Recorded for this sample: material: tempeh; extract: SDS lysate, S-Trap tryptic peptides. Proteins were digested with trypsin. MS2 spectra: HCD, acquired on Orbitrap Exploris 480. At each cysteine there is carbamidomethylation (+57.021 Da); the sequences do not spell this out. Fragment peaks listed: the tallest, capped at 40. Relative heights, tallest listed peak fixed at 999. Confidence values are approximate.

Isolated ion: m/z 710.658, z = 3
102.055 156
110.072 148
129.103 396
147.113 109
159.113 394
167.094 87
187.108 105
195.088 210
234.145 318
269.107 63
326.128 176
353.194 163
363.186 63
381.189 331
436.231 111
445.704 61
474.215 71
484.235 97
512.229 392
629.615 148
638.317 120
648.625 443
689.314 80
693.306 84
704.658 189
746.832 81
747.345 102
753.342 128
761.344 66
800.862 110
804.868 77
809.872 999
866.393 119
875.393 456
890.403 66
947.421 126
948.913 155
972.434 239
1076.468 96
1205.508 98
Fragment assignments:
imm. E 102.055
imm. H 110.072
y1-H2O 129.103
y1 147.113
a2 159.113
GH-CO internal 167.094
b2 187.108
GH internal 195.088
y2 234.145
HM internal 269.107
GHM internal 326.128
a4 353.194
y3 363.186
b4 381.189
y7++ 445.704
y8++ 474.215
a5 484.235
b5 512.229
y16+++ 629.615
y5 638.317
y17+++ 648.625
b13++ 689.314
prec-H2O+++ 704.658
b14++ 746.832
y6 753.342
y13++ 761.344
y14-H2O++ 800.862
y14++ 809.872
y15-H2O++ 866.393
y15++ 875.393
y7 890.403
y8 947.421
b17++ 948.913
y17++ 972.434
y9 1076.468
y10 1205.508
Interpretation: SVGHMPSTKEEGHDFQESK 99%
Modified residues: none | Elemental formula: C89H136N26O33S | Monoisotopic mass: 2128.9484 Da | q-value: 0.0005 | Specificity: one end was not made by the enzyme | Stretches of unproven order: S1-V2, S7-K9, F15-Q16